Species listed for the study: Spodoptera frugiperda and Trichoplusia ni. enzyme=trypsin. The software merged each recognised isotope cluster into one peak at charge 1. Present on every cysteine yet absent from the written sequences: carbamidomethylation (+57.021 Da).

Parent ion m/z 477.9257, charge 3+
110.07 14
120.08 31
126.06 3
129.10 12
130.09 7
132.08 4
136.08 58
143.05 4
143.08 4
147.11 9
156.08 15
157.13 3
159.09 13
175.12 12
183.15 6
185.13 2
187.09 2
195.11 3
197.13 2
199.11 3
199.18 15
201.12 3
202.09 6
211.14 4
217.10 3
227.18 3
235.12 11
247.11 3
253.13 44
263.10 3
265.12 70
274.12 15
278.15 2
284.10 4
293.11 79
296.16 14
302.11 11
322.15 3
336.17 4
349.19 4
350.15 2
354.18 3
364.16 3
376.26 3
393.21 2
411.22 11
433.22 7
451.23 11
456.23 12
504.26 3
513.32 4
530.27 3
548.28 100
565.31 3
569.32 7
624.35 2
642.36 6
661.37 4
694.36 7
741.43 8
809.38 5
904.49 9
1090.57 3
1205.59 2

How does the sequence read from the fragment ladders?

The 3+ precursor ion, m/z 477.9257, has neutral mass 1430.755 Da.

Starting from water plus a proton (19.018), the y series reads from the C-terminus:
y1 147.11: +128.09 = K
y3 376.26: +229.15 = a gap (could be K + T, in either order)
y4 513.32: +137.06 = H
y5 642.36: +129.04 = E
y6 741.43: +99.07 = V
y7 904.49: +163.06 = Y
y8 1090.57: +186.08 = W
y9 1205.59: +115.02 = D
MH+ minus the last y ion: 226.17 = a mass that would fit L/I + L/I

What the steps support is (226.17 Da)DWYVEH(229.15 Da)K; they leave the rest open.

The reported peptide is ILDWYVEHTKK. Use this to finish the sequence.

Gap 226.17 -> IL (226.168)
Gap 229.15 -> TK (229.143)
Total: 1430.756 Da calculated, 1430.755 Da from the precursor.

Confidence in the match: high, 99%
Explained peaks: 147.11 y1 +K | 376.26 y3 +TK | 513.32 y4 +H | 642.36 y5 +E | 741.43 y6 +V | 904.49 y7 +Y | 1090.57 y8 +W | 1205.59 y9 +D | 227.18 b2 +IL | 129.10 y1-18 | 130.09 y1-17 | 624.35 y5-18 | 199.18 a2 | 110.07 immonium H | 136.08 immonium Y | 159.09 immonium W